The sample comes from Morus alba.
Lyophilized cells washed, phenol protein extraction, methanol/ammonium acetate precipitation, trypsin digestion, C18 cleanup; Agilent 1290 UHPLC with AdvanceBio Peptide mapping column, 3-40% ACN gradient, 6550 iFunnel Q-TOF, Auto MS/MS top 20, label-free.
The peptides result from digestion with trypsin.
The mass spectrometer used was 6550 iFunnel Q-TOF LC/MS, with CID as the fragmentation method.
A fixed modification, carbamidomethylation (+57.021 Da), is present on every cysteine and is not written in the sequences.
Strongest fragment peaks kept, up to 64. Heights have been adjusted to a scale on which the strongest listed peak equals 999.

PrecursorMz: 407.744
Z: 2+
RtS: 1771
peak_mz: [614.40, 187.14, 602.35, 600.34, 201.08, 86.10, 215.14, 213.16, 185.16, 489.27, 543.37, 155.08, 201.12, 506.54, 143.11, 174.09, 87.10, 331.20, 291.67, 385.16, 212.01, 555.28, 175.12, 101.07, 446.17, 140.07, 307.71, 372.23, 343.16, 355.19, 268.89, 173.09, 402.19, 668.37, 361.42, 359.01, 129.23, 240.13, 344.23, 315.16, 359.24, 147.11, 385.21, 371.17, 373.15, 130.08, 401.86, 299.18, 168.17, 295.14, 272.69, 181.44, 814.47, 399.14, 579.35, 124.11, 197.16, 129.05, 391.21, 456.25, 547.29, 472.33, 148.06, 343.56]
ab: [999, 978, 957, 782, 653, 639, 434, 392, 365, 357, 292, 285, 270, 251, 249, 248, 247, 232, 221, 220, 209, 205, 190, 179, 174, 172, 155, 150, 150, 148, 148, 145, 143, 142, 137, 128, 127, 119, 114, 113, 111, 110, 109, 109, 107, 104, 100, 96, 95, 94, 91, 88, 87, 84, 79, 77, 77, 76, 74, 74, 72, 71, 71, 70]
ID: AEAAILAR
Assignment confidence: 0.80
Competing matches: AEAIALAR, probability 0.20
Another sequence also explains some of the peaks.
Measured neutral mass: 813.473 Da
Assignments, taking the likeliest candidate:
614.40,y6+
201.08,b2+
86.10,immonium L/I
543.37,y5+
175.12,y1+
307.71,y6++
372.23,y7++
343.16,b4+
173.09,a2+
359.24,y3+
385.21,int EAAI
814.47,p+
456.25,b5+
472.33,y4+